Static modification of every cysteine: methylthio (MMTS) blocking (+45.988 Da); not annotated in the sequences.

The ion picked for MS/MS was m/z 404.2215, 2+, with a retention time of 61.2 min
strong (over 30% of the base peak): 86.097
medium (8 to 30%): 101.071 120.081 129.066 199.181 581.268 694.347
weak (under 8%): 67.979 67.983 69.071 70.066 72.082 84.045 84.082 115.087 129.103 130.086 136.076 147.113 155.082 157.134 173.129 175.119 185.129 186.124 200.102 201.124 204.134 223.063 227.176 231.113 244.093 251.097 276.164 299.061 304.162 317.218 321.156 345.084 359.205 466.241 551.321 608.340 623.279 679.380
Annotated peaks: 147.113 [y1 +K] | 204.134 [y2 +G] | 317.218 [y3 +I] | 551.321 [y5 +FS] | 276.164 [y5^2+] | 608.340 [y6 +G] | 679.380 [y7 +A] | 129.066 [b2 +GA] | 200.102 [b3 +A] | 129.103 [y1-H2O] | 130.086 [y1-NH3] | 186.124 [y2-H2O] | 101.071 [a2] | 173.129 [int SI-CO] | 201.124 [int SI] | 84.082 [imm K-NH3] | 86.097 [imm L/I] | 120.081 [imm F]
Interpretation: GAAGFSIGK (0.99)
Mods: none | Calculated monoisotopic mass: 806.4287 Da | Mass error: -0.3 ppm | Bond coverage: 6 of 8 | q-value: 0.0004 | Protein: Small ribosomal subunit protein uS5m (MRPS5, P82675) | Taxon: Homo sapiens | Order not shown by the fragments: G1-A2, F5-S6

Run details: The sample under study is from Homo sapiens. Experimental condition: strain: HEK293T; material: cells (anti-FLAG immunoprecipitate); treatment: empty vector control; time: 48 h after transfection; extract: glycine eluate, trypsin digest. Digestion enzyme: trypsin. Spectra from Q Exactive, fragmentation method HCD.